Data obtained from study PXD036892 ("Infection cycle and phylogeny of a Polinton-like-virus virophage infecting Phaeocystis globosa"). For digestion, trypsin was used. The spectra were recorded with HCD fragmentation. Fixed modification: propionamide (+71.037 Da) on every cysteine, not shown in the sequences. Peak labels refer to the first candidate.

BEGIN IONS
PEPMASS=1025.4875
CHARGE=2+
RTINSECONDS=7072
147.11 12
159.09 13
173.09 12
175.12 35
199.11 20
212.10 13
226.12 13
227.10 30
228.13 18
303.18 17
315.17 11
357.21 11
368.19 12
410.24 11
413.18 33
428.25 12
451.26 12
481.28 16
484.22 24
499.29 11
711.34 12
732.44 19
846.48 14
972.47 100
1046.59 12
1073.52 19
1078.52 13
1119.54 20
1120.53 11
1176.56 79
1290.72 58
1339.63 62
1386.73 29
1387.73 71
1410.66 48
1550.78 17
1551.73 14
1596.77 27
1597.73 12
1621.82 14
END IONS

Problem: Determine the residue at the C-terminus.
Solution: R (arginine).

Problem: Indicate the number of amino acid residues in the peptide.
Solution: 17 amino acid residues.

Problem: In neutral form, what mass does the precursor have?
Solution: The value is 2048.960 Da, the product of (m/z − 1.00728) and 2.

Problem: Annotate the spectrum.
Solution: 175.12 y1 +R; 303.18 y2 +Q; 972.47 y8; 1119.54 y9 +F; 1176.56 y10 +G; 1339.63 y11 +Y; 1410.66 y12 +A; 228.13 b2 +IN; 711.34 b6; 199.11 internal PE-CO; 212.10 internal NP; 227.10 internal PE; 315.17 internal LNS; 413.18 internal PEW; 484.22 internal PEWA; 159.09 immonium W

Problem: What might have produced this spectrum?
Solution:
- INPEWAYGFPELNSEQR (99%)

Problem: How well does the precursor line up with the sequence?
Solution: The m/z calculates to 1025.4869, so the error is +0.6 ppm.

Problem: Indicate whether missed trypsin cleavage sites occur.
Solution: Zero.

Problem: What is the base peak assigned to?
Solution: The annotation at m/z 972.47 is y8, which stands for the last 8 residues (PELNSEQR), charge 1+.